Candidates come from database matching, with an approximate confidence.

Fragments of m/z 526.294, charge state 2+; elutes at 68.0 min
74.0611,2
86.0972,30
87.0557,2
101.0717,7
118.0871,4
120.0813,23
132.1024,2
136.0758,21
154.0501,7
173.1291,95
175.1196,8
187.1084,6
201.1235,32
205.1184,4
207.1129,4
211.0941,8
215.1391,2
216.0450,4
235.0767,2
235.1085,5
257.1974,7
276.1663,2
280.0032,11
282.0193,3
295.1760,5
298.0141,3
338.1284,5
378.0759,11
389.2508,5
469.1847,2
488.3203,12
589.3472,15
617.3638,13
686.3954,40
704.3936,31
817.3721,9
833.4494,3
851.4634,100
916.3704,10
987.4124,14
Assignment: TVFSEVLTR 99%
Theoretical neutral mass: 1050.5710 Da
Matched intensity: 64%
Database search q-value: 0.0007
Protein: TBC1 domain family member 31 (TBC1D31, Q96DN5)
Protein positions: 577-585
Organism: Homo sapiens
Order taken from the database: T1-V2
Annotated peaks: 74.0611 a1 | 86.0972 immonium L/I | 120.0813 immonium F | 173.1291 a2 | 175.1196 y1 | 201.1235 b2 | 207.1129 int(FS-CO) | 215.1391 int(LT) | 235.1085 int(FS) | 276.1663 y2 | 389.2508 y3 | 488.3203 y4 | 617.3638 y5 | 704.3936 y6 | 833.4494 y7-H2O | 851.4634 y7

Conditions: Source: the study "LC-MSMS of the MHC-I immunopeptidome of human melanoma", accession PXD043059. The specimen is from Homo sapiens. Recorded for this sample: extract: MHC class I immunoprecipitated peptides. The experiment did not involve protease digestion of the sample. Data acquired on orbitrap.